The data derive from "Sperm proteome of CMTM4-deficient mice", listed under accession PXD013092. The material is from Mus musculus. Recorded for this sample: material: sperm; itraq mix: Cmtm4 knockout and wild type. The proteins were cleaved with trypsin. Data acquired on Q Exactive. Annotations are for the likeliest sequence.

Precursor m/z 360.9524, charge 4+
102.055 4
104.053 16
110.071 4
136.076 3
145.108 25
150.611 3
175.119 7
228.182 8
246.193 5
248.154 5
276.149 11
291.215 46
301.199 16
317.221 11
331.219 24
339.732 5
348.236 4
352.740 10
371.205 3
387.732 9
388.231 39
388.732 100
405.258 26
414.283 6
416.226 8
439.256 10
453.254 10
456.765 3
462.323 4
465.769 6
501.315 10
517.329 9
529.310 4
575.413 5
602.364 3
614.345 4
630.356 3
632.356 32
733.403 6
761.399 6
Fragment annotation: y1+ at 291.215, y2+ at 405.258, b1+ at 276.149, b3++ at 331.219, b4++ at 388.732, b5++ at 453.254, y2-NH3+ at 388.231, a1+ at 248.154, internal-LK[iTRAQ4plex]D at 501.315, internal-LK[iTRAQ4plex]DE at 630.356, immonium E at 102.055, immonium M at 104.053, tag ion at 145.108
Best candidate: [iTRAQ4plex]-MLK[iTRAQ4plex]DEMNK[iTRAQ4plex] (very high)
Modified residues: an iTRAQ 4-plex tag on the N-terminus, an iTRAQ 4-plex tag on K3 and an iTRAQ 4-plex tag on K8; Elemental formula: C53[13C]9H109N14[15N]3O17S2; Monoisotopic mass: 1439.7842 Da; Backbone bonds with an ion: 6 of 7; Protein: Outer dense fiber protein 2 (Odf2, A3KGV1); Position in protein: 573-580; Taxon: Mus musculus; Neutral mass: 1439.780 Da; Stretches of unproven order: L2-K3